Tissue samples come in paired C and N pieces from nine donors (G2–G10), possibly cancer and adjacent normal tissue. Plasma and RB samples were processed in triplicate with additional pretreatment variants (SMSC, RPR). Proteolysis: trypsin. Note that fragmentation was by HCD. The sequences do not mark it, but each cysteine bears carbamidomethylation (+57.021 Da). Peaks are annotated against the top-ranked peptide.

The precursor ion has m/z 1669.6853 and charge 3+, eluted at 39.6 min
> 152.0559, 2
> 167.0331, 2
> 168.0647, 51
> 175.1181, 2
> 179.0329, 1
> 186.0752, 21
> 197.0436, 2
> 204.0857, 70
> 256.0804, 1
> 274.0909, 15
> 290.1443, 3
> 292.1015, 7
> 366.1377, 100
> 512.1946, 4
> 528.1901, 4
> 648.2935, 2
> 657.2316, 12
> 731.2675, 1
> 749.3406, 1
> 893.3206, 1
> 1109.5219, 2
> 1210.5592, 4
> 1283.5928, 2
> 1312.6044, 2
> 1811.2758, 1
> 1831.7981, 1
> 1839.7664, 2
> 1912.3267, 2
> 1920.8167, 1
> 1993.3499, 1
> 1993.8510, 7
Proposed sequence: no confident match
Neutral mass: 5006.034 Da